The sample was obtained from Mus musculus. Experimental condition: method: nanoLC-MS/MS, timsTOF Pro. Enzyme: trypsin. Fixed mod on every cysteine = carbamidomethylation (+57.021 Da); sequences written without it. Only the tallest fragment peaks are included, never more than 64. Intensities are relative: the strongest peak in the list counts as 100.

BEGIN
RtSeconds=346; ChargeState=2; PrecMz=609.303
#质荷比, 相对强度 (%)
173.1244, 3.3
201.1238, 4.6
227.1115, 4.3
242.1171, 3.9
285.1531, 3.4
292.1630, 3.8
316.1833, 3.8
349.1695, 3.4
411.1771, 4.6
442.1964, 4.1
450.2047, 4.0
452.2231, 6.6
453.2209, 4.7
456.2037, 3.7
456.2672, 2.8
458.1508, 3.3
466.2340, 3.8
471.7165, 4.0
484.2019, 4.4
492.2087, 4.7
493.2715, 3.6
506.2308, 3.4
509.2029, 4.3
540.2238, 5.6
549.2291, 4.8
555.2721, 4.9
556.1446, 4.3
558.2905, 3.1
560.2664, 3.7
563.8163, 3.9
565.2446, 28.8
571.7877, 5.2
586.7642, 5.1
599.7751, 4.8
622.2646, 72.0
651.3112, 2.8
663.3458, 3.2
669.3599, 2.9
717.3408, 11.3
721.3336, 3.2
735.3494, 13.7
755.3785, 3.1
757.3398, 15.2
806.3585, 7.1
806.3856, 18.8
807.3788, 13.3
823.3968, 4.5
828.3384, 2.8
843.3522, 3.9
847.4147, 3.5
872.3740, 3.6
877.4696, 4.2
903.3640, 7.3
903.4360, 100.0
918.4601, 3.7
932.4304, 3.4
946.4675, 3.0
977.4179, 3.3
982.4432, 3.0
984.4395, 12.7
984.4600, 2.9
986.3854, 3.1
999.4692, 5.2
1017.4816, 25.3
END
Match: SLNPAIGTDSDK
Chance of being right: 99%
Mods: none
Elemental formula: C50H84N14O21
Explained intensity: 56%
Bonds covered: 7 of 11
Source protein: L-lactate dehydrogenase C chain (Ldhc, P00342)
Protein positions: 213-224
Protein's organism: Mus musculus
Observed mass: 1216.591 Da
Peak assignments:
201.1238	b2
349.1695	y3
452.2231	y9²⁺
555.2721	int. PAIGTD
565.2446	y5
622.2646	y6
717.3408	y7-H2O
735.3494	y7
806.3856	y8
903.4360	y9
999.4692	y10-H2O
1017.4816	y10